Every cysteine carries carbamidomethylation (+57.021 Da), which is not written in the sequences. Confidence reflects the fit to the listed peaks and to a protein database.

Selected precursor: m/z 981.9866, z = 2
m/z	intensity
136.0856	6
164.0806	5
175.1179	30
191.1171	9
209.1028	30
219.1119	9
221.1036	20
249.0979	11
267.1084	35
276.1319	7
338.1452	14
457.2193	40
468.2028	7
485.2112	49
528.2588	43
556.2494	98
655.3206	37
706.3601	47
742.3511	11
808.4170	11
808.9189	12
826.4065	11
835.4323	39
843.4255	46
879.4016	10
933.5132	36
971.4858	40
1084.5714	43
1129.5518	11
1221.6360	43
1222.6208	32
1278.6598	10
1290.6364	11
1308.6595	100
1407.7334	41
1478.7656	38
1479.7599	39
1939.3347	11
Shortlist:
- AFEHAVSHLQHGQFQAR	99%
Precursor error: -1.1 ppm
Matched intensity: 83%
Cleavages seen: 11 of 16
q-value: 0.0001
Fragment matches: 175.12 is y1, 191.12 is a2, 209.10 is internal-HA, 219.11 is b2, 249.10 is internal-EH-H2O, 267.11 is internal-EH, 338.15 is internal-EHA, 457.22 is a4, 485.21 is b4, 528.26 is a5, 556.25 is b5, 655.32 is b6, 706.36 is y6, 742.35 is b7, 808.42 is y14++, 808.92 is y14++ M+1, 826.41 is y7-NH3, 843.43 is y7, 879.40 is b8, 971.49 is y8, 1084.57 is y9, 1221.64 is y10, 1290.64 is y11-H2O, 1308.66 is y11, 1407.73 is y12, 1478.77 is y13, 1479.76 is y13 M+1

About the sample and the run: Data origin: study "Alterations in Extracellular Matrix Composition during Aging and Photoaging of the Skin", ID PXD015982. Species sampled: Homo sapiens. The study examines how intrinsic aging and photoaging change the proteomic composition of the human dermal extracellular matrix. Skin from six donors in two groups (likely young and aged) was sampled at the hip, the inner arm (sun-protected) and the forearm (sun-exposed). Each sample was split into sequential cellular, soluble ECM and insoluble ECM fractions, which were analysed separately. Recorded for this sample: material: skin, inner arm (sun-protected); extract: cellular fraction (NaCl/CHAPS). Proteolysis was carried out with trypsin. Acquisition instrument: LTQ Orbitrap Velos.